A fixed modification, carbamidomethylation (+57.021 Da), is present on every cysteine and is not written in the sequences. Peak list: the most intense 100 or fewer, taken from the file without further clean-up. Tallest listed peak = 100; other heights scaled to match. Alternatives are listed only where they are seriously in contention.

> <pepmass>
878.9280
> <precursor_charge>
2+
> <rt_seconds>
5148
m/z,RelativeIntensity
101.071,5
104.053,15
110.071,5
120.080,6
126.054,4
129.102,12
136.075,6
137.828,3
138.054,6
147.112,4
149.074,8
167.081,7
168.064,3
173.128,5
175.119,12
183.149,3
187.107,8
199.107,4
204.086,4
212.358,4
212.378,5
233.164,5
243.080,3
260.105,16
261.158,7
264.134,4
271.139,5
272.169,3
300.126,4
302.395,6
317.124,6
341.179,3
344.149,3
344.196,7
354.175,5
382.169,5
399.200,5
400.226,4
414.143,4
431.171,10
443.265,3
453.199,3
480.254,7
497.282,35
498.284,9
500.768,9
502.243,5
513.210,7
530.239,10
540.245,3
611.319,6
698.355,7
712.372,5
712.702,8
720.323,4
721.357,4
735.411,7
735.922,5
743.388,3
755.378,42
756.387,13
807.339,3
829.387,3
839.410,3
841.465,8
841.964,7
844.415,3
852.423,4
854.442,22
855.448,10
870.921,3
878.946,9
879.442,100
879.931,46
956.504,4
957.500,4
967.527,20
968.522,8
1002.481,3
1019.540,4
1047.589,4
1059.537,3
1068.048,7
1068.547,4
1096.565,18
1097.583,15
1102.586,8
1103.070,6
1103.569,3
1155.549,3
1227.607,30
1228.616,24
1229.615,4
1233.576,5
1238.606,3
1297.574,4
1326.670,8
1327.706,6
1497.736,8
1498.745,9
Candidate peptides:
- MQGNVMELVGSNPPQR: 0.99
Theoretical neutral mass: 1755.8396 Da
Error: +1.0 ppm
Backbone bonds with an ion: 13 of 15
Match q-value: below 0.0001
Observed mass: 1755.841 Da
Residues the ladder does not order: M1-Q2, P14-Q15
Assigned peaks:
101.071 → Q immonium
104.053 → M immonium
175.119 → y1
243.080 → b2-NH3
260.105 → b2
271.139 → internal GNV
300.126 → internal QGN
317.124 → b3
399.200 → internal QGNV
400.226 → y3
414.143 → b4-NH3
431.171 → b4
480.254 → y4-NH3
497.282 → y4
498.284 → y4 iso1
502.243 → a5
513.210 → b5-NH3
530.239 → b5
611.319 → y5
698.355 → y6
755.378 → y7
756.387 → y7 iso1
854.442 → y8
855.448 → y8 iso1
967.527 → y9
968.522 → y9 iso1
1002.481 → b9
1096.565 → y10
1097.583 → y10 iso1
1227.607 → y11
1228.616 → y11 iso1
1229.615 → y11 iso2
1326.670 → y12
1497.736 → y14
1498.745 → y14 iso1

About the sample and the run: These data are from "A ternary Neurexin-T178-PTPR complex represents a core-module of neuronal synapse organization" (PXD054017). The study's record names Mus musculus and Rattus norvegicus. Recorded for this sample: material: brain membrane fraction; treatment: none (input membranes); method: Q Exactive HF-X, HCD top25. The enzyme used for digestion was trypsin. These are HCD spectra.